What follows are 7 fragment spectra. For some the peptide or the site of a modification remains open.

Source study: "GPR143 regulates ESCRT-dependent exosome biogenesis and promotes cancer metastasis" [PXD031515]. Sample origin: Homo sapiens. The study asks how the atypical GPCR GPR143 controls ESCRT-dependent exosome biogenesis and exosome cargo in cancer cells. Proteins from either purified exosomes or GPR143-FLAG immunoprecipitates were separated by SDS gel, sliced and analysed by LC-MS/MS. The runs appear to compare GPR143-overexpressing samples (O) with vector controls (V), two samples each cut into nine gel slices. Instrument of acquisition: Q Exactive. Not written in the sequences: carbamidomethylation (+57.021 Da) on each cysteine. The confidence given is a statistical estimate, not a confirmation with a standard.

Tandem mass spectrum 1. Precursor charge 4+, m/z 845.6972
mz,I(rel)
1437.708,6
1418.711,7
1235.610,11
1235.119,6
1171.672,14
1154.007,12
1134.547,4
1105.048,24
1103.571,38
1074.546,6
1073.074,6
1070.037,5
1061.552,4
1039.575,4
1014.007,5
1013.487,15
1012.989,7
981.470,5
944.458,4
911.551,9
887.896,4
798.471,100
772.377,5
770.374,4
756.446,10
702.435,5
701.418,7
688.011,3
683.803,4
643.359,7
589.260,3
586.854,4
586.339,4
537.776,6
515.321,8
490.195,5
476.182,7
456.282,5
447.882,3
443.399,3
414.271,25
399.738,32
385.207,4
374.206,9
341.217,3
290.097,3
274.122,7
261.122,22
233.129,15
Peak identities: none
ID: no reliable match

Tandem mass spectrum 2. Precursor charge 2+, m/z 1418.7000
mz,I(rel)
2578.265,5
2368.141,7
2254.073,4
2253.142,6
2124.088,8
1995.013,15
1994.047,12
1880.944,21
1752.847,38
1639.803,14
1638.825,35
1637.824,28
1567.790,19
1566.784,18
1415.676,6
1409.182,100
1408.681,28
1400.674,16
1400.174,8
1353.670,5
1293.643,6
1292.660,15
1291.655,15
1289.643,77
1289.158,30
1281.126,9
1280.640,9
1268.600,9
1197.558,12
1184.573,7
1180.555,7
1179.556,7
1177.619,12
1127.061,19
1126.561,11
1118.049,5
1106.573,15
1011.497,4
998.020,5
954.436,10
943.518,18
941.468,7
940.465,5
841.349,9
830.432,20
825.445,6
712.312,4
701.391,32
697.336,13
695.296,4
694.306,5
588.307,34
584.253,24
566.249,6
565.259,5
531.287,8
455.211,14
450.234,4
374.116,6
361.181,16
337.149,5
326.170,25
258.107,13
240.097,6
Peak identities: none
ID: none found

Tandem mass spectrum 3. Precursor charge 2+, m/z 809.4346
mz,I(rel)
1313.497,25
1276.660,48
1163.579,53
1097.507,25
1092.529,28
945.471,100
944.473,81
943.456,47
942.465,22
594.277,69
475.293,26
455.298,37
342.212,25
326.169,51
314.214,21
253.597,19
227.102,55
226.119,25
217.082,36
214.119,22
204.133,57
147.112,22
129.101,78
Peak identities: none
ID: no reliable match

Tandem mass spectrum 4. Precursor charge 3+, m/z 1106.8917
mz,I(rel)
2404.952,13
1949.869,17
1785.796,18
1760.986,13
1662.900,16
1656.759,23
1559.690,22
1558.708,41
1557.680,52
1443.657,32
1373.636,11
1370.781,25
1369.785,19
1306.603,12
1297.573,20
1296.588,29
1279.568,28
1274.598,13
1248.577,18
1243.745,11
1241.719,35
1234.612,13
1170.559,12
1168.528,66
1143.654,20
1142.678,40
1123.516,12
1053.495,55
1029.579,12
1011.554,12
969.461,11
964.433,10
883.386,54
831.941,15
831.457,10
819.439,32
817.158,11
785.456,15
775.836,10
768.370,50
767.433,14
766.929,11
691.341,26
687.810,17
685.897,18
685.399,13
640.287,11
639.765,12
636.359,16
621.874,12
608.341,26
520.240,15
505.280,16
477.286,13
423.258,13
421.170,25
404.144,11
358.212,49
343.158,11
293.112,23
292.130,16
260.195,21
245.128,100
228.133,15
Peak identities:
ion	m/z
y2	260.195
y3	423.258
y6	608.341
y7	768.370
y8	883.386
y10	1053.495
y11	1168.528
y12	1296.588
y13	1443.657
y14	1557.680
y15	1656.759
y16	1785.796
b2	245.128
b3	358.212
b4	505.280
b6	691.341
b7	819.439
b9	1029.579
b10	1142.678
b11	1241.719
b12	1369.785
b12^2+	685.399
b13^2+	766.929
b14^2+	831.457
b15	1760.986
b17^2+	1011.554
y12-17	1279.568
y12-17^2+	640.287
a4	477.286
int(VQ)	228.133
int(QY)	292.130
int(YE)	293.112
int(EVN)	343.158
int(QYE)	421.170
int(VQYE)	520.240
b12^2+ isotope	685.897
b13^2+ isotope	767.433
y12 isotope	1297.573
b12 isotope	1370.781
y14 isotope	1558.708
y14 2nd isotope	1559.690
ID: PFIFADKPLIVQYEVNFQDGIDCGGAYIK as its M+1 isotope (high, 99%)

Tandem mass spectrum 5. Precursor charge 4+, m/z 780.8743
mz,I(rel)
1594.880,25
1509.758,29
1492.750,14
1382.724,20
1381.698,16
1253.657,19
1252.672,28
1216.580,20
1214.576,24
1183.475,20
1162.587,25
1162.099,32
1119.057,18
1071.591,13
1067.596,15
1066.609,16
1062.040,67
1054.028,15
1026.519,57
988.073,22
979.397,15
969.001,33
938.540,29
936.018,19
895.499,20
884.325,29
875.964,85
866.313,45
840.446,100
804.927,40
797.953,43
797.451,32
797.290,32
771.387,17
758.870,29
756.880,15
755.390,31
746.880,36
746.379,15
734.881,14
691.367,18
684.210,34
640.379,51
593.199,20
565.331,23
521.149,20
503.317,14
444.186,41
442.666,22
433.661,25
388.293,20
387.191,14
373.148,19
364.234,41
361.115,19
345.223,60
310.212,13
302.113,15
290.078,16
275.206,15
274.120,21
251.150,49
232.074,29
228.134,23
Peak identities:
ion	m/z
y2	275.206
y3	388.293
y4	503.317
y5	640.379
y8	938.540
y9	1066.609
y10	1252.672
y11	1381.698
y11^2+	691.367
y12	1509.758
y12^2+	755.390
y13^2+	804.927
y14^2+	840.446
y15^2+	875.964
y16^2+	969.001
y17^2+	1026.519
y18^2+	1062.040
y20^2+	1162.099
b2	232.074
b3	361.115
b4	521.149
b5	684.210
b6	797.290
b7	884.325
b10	1183.475
y12-17	1492.750
y12-18^2+	746.379
y12-17^2+	746.880
b7-18	866.313
b8-18	979.397
int(VQ)	228.134
int(IH)	251.150
int(DW-28)	274.120
int(CE)	290.078
int(DW)	302.113
int(ADW)	373.148
int(SIAD)	387.191
int(QEW)	444.186
y9 isotope	1067.596
y20^2+ isotope	1162.587
y10 isotope	1253.657
y11 isotope	1382.724
ID: ACECYISIADWAAVQEWQNAIHDLKK as its M+1 isotope (high, 99%)

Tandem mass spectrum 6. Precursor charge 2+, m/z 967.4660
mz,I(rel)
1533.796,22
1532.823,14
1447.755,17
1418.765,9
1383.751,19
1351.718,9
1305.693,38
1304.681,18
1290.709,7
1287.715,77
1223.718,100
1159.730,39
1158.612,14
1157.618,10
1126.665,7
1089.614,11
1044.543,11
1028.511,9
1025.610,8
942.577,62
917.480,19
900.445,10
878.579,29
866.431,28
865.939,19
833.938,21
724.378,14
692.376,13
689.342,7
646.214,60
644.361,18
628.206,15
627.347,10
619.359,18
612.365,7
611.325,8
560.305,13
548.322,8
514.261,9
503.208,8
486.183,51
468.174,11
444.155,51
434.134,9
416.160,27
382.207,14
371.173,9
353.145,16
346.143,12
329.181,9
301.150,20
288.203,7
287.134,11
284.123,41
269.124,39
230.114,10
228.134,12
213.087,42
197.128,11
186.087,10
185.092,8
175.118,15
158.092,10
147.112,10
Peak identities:
ion	m/z
y1	175.118
y2	288.203
y4	548.322
y5	619.359
y8	942.577
y9	1089.614
y11	1287.715
y11^2+	644.361
y12	1447.755
y12^2+	724.378
y15^2+	865.939
b5	486.183
b6	646.214
y1-17	158.092
y8-64	878.579
y9-64	1025.610
y10-64	1126.665
y11-64	1223.718
y11-64^2+	612.365
y12-64	1383.751
y12-64^2+	692.376
y15-64^2+	833.938
b5-18	468.174
b6-18	628.206
int(PDA)	284.123
int(PTM[+15.9949])	346.143
int(PDAC)	444.155
y15^2+ isotope	866.431
ID: SDPDACPTM[+15.9949]PLLAM[+15.9949]LLR as its M+1 isotope (high, 99%)

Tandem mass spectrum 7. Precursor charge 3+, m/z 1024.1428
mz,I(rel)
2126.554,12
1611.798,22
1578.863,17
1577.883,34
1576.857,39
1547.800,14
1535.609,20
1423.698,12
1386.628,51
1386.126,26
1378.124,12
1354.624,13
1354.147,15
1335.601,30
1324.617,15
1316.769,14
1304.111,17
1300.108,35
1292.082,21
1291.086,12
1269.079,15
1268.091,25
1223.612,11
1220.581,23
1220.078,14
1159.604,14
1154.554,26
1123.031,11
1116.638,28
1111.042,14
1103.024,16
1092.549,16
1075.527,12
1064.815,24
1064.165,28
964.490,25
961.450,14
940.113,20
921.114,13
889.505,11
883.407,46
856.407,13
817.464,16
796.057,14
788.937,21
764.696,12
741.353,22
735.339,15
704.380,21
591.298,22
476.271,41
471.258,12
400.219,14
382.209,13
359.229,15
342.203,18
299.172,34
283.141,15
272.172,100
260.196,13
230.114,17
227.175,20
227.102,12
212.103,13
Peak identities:
ion	m/z
y2	260.196
y4	476.271
y5	591.298
y6	704.380
y7	817.464
y8	964.490
y9	1092.549
y10	1223.612
y12	1423.698
y14	1611.798
y18^2+	1075.527
y19^2+	1111.042
y20^2+	1154.554
y21^2+	1220.078
y22^2+	1300.108
y23^2+	1335.601
y24^2+	1386.126
b3	299.172
b4	400.219
b5	471.258
y10-64	1159.604
y14-64	1547.800
y22-64^2+	1268.091
y22-18^2+	1291.086
y24-64^2+	1354.147
b4-18	382.209
int(LLD)	342.203
y21^2+ isotope	1220.581
y24^2+ isotope	1386.628
ID: VAQTACMSACQHLSTSLMQM[+15.9949]LLDSELK as its M+1 isotope (high, 98%)